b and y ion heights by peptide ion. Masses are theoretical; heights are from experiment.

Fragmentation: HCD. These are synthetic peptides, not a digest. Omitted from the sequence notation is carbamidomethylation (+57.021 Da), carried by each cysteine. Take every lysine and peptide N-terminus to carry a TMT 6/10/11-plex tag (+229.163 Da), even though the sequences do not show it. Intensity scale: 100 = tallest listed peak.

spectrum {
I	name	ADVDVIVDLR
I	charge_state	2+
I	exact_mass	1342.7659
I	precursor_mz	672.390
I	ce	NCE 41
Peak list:
1056.578 -- 14 (b8)
941.551 -- 3 (b7)
928.546 -- 7 (y8)
842.482 -- 11 (b6)
729.398 -- 27 (b5)
714.451 -- 10 (y6)
630.330 -- 45 (b4)
515.303 -- 2 (b3)
416.234 -- 22 (b2)
403.230 -- 2 (y3)
301.207 -- 6 (b1)
288.203 -- 100 (y2)
175.119 -- 20 (y1)
}

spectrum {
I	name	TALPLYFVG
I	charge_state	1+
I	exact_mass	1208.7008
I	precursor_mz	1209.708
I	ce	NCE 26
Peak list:
1134.676 -- 4 (b8)
1035.608 -- 11 (b7)
888.539 -- 24 (b6)
808.460 -- 2 (y7)
725.476 -- 22 (b5)
695.376 -- 11 (y6)
612.392 -- 4 (b4)
515.339 -- 100 (b3)
402.255 -- 21 (b2)
331.218 -- 5 (b1)
}

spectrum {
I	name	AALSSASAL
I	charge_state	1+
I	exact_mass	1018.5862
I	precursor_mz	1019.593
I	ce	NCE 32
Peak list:
888.499 -- 42 (b8)
817.462 -- 81 (b7)
730.430 -- 72 (b6)
659.393 -- 69 (b5)
572.361 -- 74 (b4)
535.272 -- 1 (y6)
485.328 -- 100 (b3)
372.244 -- 90 (b2)
301.207 -- 45 (b1)
290.171 -- 1 (y3)
203.139 -- 1 (y2)
}

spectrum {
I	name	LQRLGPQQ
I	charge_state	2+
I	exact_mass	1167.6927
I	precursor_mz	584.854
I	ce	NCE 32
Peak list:
826.453 -- 40 (y7)
797.519 -- 11 (b5)
740.498 -- 7 (b4)
698.394 -- 12 (y6)
627.414 -- 16 (b3)
542.293 -- 7 (y5)
511.819 -- 100 (b7++)
471.313 -- 17 (b2)
447.790 -- 14 (b6++)
429.209 -- 26 (y4)
399.263 -- 16 (b5++)
372.188 -- 38 (y3)
370.753 -- 6 (b4++)
343.254 -- 37 (b1)
147.076 -- 35 (y1)
}

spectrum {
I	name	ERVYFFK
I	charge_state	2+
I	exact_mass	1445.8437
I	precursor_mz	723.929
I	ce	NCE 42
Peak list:
932.544 -- 13 (y5)
924.514 -- 8 (b5)
833.476 -- 17 (y4)
777.446 -- 8 (b4)
670.413 -- 21 (y3)
614.382 -- 7 (b3)
523.344 -- 27 (y2)
515.314 -- 32 (b2)
376.276 -- 100 (y1)
359.213 -- 19 (b1)
}

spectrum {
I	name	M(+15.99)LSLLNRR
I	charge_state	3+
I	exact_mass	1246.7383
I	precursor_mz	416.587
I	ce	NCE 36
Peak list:
871.547 -- 9 (y7)
758.463 -- 3 (y6)
690.406 -- 6 (b4)
671.431 -- 2 (y5)
577.322 -- 15 (b3)
558.347 -- 9 (y4)
490.290 -- 9 (b2)
445.263 -- 16 (y3)
436.277 -- 39 (y7++)
379.735 -- 24 (y6++)
377.206 -- 18 (b1)
336.219 -- 34 (y5++)
331.220 -- 5 (y2)
279.677 -- 8 (y4++)
223.135 -- 5 (y3++)
175.119 -- 100 (y1)
166.114 -- 6 (y2++)
}

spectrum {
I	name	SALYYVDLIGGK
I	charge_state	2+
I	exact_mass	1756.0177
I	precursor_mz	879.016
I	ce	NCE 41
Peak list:
1369.793 -- 2 (y10)
1267.714 -- 4 (b9)
1256.709 -- 5 (y9)
1154.630 -- 9 (b8)
1093.646 -- 9 (y8)
1041.545 -- 60 (b7)
930.582 -- 10 (y7)
926.518 -- 11 (b6)
831.514 -- 18 (y6)
827.450 -- 37 (b5)
716.487 -- 26 (y5)
664.387 -- 72 (b4)
603.403 -- 28 (y4)
501.323 -- 100 (b3)
490.319 -- 69 (y3)
433.297 -- 20 (y2)
388.239 -- 99 (b2)
376.276 -- 18 (y1)
317.202 -- 49 (b1)
}

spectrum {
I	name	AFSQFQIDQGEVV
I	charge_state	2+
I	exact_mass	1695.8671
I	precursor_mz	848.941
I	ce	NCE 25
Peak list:
1480.727 -- 20 (b11)
1351.684 -- 9 (b10)
1294.663 -- 22 (b9)
1166.604 -- 41 (b8)
1051.577 -- 100 (b7)
938.493 -- 83 (b6)
810.435 -- 32 (b5)
663.366 -- 32 (b4)
646.304 -- 8 (y6)
535.308 -- 7 (b3)
531.277 -- 7 (y5)
448.276 -- 8 (b2)
403.219 -- 3 (y4)
346.197 -- 3 (y3)
301.207 -- 3 (b1)
217.155 -- 24 (y2)
118.086 -- 3 (y1)
}

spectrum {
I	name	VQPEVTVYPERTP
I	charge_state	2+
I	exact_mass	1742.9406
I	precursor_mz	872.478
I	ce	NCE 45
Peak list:
1415.717 -- 2 (y12)
1287.658 -- 7 (y11)
1190.605 -- 6 (y10)
1061.563 -- 6 (y9)
982.577 -- 3 (b7)
962.494 -- 4 (y8)
883.509 -- 19 (b6)
861.446 -- 4 (y7)
782.461 -- 15 (b5)
762.378 -- 7 (y6)
683.393 -- 27 (b4)
599.315 -- 12 (y5)
554.350 -- 3 (b3)
502.262 -- 5 (y4)
457.297 -- 73 (b2)
373.219 -- 17 (y3)
329.239 -- 100 (b1)
217.118 -- 6 (y2)
116.071 -- 12 (y1)
}

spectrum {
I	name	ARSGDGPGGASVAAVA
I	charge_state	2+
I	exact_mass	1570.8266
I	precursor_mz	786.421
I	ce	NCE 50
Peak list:
1142.575 -- 10 (b11)
1055.543 -- 3 (b10)
984.506 -- 12 (b9)
927.485 -- 6 (b8)
773.410 -- 10 (b6)
716.389 -- 78 (b5)
621.325 -- 4 (b12++)
601.362 -- 9 (b4)
571.791 -- 44 (b11++)
544.340 -- 3 (b3)
528.275 -- 53 (b10++)
492.757 -- 100 (b9++)
464.246 -- 31 (b8++)
457.308 -- 8 (b2)
301.207 -- 13 (b1)
189.123 -- 15 (y2)
}

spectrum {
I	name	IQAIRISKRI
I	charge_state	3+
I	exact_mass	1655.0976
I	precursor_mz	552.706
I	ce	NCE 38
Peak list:
845.577 -- 32 (y5)
732.493 -- 32 (y4)
684.958 -- 84 (b8++)
657.433 -- 100 (y9++)
655.434 -- 16 (b4)
593.403 -- 26 (y8++)
542.350 -- 68 (b3)
501.343 -- 79 (y6++)
471.313 -- 42 (b2)
423.292 -- 11 (y5++)
406.271 -- 63 (b5++)
343.254 -- 53 (b1)
288.203 -- 16 (y2)
132.102 -- 16 (y1)
}

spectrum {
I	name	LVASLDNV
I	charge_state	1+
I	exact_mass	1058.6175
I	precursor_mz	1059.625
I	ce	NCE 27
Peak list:
942.546 -- 37 (b7)
828.503 -- 100 (b6)
717.378 -- 4 (y7)
713.476 -- 39 (b5)
600.392 -- 44 (b4)
513.360 -- 55 (b3)
442.323 -- 63 (b2)
343.254 -- 31 (b1)
}